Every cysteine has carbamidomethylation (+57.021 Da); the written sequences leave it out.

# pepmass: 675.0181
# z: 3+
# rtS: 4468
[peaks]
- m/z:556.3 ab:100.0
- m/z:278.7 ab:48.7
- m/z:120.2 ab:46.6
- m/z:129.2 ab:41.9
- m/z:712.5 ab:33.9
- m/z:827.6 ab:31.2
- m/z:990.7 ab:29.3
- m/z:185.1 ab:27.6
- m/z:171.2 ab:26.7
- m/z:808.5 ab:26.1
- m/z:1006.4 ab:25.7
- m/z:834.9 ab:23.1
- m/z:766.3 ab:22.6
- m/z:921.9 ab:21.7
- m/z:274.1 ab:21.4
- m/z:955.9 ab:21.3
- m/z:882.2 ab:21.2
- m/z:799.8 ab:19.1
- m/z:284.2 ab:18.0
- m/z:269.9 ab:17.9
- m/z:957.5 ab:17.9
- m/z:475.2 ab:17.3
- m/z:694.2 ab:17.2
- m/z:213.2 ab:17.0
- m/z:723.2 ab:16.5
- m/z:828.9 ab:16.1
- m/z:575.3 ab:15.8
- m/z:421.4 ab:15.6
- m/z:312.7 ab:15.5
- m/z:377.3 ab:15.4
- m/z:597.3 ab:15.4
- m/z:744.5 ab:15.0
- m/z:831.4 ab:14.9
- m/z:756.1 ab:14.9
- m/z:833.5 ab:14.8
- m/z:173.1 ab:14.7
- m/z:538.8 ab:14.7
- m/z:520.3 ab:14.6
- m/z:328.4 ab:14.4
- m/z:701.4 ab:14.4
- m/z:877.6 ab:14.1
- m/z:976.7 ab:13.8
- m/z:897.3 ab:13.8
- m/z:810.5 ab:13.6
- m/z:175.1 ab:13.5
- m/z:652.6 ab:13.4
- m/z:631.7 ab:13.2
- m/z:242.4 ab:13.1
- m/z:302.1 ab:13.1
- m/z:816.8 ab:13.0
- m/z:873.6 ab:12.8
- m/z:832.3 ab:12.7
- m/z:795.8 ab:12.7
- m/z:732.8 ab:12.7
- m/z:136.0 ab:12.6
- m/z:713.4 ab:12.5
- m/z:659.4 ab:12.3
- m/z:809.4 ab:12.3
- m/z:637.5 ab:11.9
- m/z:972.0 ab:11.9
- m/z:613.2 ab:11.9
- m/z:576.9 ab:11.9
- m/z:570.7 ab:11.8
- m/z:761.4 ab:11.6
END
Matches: none found
Neutral mass: 2022.032 Da

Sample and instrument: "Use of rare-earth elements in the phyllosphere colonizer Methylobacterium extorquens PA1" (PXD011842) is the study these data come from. The sample was sourced from Methylorubrum extorquens PA1. Experimental condition: strain: PA1; material: bacterial cells. The protease here was trypsin. Instrument: Orbitrap Fusion, HCD. Low-resolution MS/MS; allow 0.5 m/z on fragment masses.